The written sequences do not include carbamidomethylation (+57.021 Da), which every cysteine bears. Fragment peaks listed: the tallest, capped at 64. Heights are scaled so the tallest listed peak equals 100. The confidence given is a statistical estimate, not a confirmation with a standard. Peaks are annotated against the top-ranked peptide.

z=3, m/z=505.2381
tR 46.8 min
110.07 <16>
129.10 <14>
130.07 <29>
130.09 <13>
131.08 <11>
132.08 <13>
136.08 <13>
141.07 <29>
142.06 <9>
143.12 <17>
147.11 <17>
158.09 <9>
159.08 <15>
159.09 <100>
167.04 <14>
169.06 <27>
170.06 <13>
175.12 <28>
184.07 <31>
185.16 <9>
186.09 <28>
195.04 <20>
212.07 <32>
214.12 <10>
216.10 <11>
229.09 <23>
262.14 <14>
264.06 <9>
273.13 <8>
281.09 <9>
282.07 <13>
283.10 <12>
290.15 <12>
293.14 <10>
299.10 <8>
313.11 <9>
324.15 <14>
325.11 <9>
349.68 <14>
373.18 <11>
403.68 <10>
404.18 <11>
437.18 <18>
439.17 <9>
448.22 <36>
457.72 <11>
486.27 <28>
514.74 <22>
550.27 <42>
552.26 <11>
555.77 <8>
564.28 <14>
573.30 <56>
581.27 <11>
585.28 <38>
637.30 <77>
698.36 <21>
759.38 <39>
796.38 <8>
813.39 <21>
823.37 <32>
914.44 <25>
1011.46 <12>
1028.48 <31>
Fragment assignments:
110.07	immonium H
129.10	y1-H2O
130.09	y1-NH3
147.11	y1
159.09	immonium W
212.07	b2-NH3
216.10	y3-NH3^2+
229.09	b2
262.14	y2
293.14	y4^2+
299.10	b3-NH3
349.68	y5^2+
439.17	int(HWD)
448.22	y3
457.72	y7^2+
514.74	y8^2+
552.26	int(DIHW)
555.77	y9-NH3^2+
564.28	y9^2+
585.28	y4
698.36	y5
813.39	y6
914.44	y7
1011.46	y8-NH3
1028.48	y8
ID: NNSAVNTDIHWDK (prob. 99%)
Molecular formula: C64H96N20O23
Theoretical neutral mass: 1512.6957 Da
Error: -2.1 ppm
Share of listed intensity explained: 41%
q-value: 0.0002
Protein: TonB-dependent receptor, plug (PBR_1734, D8DW13)
Protein's organism: Segatella baroniae
Measured neutral mass: 1512.692 Da
Order taken from the database: S3-A4
Probable co-eluting peptide: ANWSLM(+15.99)DR, 2+, precursor 504.73. Ions: y1 175.12, b2 186.09, y2 290.15, y3 437.18, y4 550.27, y5 637.30, y6 823.37

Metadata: Sample from Segatella baroniae B14. Recorded for this sample: strain: B14; material: cells; medium: M2-B. The digestion used trypsin. Spectra were acquired by HCD fragmentation; the instrument was Q Exactive HF.